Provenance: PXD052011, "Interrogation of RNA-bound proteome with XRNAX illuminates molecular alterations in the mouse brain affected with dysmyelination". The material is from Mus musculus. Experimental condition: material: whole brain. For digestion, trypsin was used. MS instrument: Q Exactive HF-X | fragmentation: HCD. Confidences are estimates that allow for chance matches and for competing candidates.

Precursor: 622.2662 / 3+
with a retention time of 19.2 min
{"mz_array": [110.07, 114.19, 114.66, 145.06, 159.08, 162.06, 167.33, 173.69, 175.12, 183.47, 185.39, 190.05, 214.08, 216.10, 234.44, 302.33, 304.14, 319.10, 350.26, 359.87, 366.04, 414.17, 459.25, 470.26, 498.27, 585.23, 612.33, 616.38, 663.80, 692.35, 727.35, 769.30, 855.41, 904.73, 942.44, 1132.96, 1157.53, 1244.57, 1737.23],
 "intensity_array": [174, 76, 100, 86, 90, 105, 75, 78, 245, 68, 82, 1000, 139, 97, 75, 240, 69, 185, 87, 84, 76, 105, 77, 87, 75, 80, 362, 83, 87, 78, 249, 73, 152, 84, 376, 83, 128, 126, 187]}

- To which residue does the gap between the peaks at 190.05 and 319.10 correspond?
  Gap of 129.05 observed, consistent with residue mass 129.04 for glutamate (E).

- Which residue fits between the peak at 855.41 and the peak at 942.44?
  Gap: 87.03 | Match: serine (S) | Residue mass: 87.03

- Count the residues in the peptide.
  The peptide is 18 residues long.

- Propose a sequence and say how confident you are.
  (ac)-M(ox)EASGSSSQSQDSGGVHR
Posterior probability: 99%

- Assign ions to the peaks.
  y1+ +R: 175.12
y6+: 612.33
y7+ +D: 727.35
y8+ +Q: 855.41
y9+ +S: 942.44
y11+ +SQ: 1157.53
y12+ +S: 1244.57
b1+ +(ac)-M(ox): 190.05
b2+ +E: 319.10
a1+: 162.06
internal SG: 145.06
internal AS: 159.08
internal SQ: 216.10
imm(H): 110.07

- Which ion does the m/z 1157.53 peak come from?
  m/z 1157.53 = y11+; the last 11 residues (SQSQDSGGVHR), charge 1+.